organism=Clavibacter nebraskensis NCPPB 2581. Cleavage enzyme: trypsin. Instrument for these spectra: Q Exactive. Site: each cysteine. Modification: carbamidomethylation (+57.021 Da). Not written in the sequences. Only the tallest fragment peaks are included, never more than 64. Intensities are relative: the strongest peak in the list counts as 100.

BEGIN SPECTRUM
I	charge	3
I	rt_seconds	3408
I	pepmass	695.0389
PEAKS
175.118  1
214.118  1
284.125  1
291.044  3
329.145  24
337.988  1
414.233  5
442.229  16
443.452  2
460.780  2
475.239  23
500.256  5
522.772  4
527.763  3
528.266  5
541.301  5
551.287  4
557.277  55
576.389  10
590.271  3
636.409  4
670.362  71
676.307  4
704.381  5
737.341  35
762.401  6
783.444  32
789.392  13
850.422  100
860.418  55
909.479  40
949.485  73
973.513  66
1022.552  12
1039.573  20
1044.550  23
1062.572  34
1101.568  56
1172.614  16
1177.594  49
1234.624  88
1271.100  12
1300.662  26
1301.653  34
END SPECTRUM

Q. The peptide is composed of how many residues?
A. Peptide length = 20 residues.

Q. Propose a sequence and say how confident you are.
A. (-17.03)-QAQLDHLALAGAQILGTSHR, confident

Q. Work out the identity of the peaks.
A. y1 175.12, y4 500.26, y5 557.28, y6 670.36, y7 783.44, y10 1039.57, b6 676.31, b7 789.39, b8 860.42, b9 973.51, b10 1044.55, b10^2 522.77, b11 1101.57, b11^2 551.29, b12 1172.61, b13 1300.66, y10-17 1022.55

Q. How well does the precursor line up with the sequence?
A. That is an error of -1.0 ppm, since the calculated m/z is 695.0396.

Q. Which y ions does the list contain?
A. y1, y4, y5, y6, y7 and y10.